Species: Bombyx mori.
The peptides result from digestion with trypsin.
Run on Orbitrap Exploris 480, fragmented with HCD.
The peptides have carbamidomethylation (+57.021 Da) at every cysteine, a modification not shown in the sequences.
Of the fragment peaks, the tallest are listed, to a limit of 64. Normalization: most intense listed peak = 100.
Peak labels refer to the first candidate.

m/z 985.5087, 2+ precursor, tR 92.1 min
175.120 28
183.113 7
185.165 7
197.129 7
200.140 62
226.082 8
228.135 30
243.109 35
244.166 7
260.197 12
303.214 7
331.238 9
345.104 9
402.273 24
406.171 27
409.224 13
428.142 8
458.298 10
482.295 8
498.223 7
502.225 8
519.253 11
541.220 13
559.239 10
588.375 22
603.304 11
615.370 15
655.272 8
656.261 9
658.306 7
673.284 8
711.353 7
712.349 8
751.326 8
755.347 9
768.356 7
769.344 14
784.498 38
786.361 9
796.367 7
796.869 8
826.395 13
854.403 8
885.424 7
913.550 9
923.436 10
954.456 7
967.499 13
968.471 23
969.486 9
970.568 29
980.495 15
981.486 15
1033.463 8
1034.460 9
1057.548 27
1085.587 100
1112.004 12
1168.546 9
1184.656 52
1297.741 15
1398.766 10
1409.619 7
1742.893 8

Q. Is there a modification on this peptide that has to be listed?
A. Yes. To report: deamidation on N10.

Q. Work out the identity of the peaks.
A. 197.129: internal PV; 200.140: a2; 228.135: b2; 260.197: y2; 331.238: y3; 345.104: internal GDGD; 402.273: y4; 588.375: y6; 655.272: b7-H2O; 656.261: b7-NH3; 673.284: b7; 768.356: b8-H2O; 769.344: b8-NH3; 784.498: y8; 786.361: b8; 885.424: b9; 913.550: y9; 970.568: y10; 1085.587: y11; 1184.656: y12; 1297.741: y13; 1398.766: y14; 1742.893: y18

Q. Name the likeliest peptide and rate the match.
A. NIGDGDTLVN(+0.98)GEPVSVAALK - 99%